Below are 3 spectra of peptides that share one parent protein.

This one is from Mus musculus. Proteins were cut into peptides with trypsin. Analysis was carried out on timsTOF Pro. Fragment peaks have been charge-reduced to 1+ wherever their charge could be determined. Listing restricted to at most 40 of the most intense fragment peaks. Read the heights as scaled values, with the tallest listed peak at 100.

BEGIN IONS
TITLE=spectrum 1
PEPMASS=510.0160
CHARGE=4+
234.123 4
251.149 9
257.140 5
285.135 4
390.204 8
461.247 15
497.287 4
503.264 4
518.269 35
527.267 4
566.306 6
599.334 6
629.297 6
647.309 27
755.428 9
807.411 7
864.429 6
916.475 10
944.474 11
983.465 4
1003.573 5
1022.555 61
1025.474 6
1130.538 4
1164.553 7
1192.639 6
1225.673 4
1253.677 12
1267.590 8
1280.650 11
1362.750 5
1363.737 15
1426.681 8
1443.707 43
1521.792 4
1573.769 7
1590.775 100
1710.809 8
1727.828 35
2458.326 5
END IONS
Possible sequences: {"PVLHFYVRPSGHEGAASGR": "near certain"}
Annotation: internal-LH = 251.15; internal-HF-CO = 257.14; internal-HF = 285.14; y(4) = 390.20; y(5) = 461.25; internal-VLHF = 497.29; y(6) = 518.27; internal-FYVR = 566.31; y(7)-H2O = 629.30; y(7) = 647.31; y(16)++ = 864.43; y(11) = 1025.47; y(12)-NH3 = 1164.55; b(11) = 1253.68; y(13) = 1280.65; y(14)-NH3 = 1426.68; y(14) = 1443.71; y(15) = 1590.78; y(16)-NH3 = 1710.81; y(16) = 1727.83

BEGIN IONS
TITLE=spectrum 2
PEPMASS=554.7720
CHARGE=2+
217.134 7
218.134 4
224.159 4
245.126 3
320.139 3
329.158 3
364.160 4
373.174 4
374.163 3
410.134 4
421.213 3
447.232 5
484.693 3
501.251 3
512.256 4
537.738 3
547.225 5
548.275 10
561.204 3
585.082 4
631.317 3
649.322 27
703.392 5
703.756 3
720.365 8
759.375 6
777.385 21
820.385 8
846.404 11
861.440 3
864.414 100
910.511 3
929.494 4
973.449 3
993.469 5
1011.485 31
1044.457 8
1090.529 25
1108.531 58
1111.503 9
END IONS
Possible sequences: {"PFSGATTGTGGR": "near certain"}
Annotation: a(2) = 217.13; b(2) = 245.13; y(5) = 447.23; y(6) = 548.28; y(7)-H2O = 631.32; y(7) = 649.32; y(8) = 720.37; y(9)-H2O = 759.38; y(9) = 777.39; b(9) = 820.39; y(10)-H2O = 846.40; y(10) = 864.41; y(11)-H2O = 993.47; y(11) = 1011.49; precursor = 1108.53

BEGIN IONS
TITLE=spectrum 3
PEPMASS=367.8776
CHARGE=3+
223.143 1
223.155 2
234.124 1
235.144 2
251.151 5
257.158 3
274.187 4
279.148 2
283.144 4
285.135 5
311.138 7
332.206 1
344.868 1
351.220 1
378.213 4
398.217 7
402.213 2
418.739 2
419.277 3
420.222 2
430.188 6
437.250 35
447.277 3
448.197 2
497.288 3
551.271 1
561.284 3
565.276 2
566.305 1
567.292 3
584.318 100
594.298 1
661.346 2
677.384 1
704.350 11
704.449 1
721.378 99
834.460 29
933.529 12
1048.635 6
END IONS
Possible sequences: {"APVLHFYVR": "near certain"}
Annotation: internal-LH-CO = 223.16; internal-LH = 251.15; y(2)-NH3 = 257.16; y(2) = 274.19; internal-FY-CO = 283.14; internal-HF = 285.14; internal-FY = 311.14; internal-LHF = 398.22; y(3)-NH3 = 420.22; y(3) = 437.25; internal-HFY = 448.20; internal-VLHF = 497.29; internal-LHFY = 561.28; y(4)-H2O = 566.31; y(4)-NH3 = 567.29; y(4) = 584.32; y(5)-NH3 = 704.35; y(5) = 721.38; y(6) = 834.46; y(7) = 933.53

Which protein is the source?
Phosphoribosylformylglycinamidine synthase (Pfas, Q5SUR0).

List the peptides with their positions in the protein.
APVLHFYVR (2-10), PVLHFYVRPSGHEGAASGR (3-21), PFSGATTGTGGR (319-330).

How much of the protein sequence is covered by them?
The sequence coverage is 32 of 1337 residues, equal to 2%.